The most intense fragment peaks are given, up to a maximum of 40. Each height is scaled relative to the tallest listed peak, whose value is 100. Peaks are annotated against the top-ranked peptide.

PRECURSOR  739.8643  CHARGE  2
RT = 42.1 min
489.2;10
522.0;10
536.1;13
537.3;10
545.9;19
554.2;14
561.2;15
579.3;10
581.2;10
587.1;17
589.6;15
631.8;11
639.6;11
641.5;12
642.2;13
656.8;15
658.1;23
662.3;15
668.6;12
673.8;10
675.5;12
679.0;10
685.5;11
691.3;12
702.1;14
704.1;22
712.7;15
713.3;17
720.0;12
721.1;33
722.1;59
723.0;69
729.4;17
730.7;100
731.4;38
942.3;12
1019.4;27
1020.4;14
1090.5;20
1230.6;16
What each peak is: 561.2 = y5+, 662.3 = y6+ +T, 1019.4 = y10+, 1090.5 = y11+ +A, 545.9 = y11++, 1230.6 = b12-NH3+, 489.2 = a5+, 730.7 = p-H2O++, 1020.4 = y10+ isotope
Shortlist: {"QFIAGGQDTSELGR": 0.90}
Modified residues: none; Molecular formula: C62H99N19O23; Precursor error: -1.4 ppm; Bonds covered: 4 of 13

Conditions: Protease: trypsin. Fragmentation = CID. Fragment tolerance: 0.5 m/z.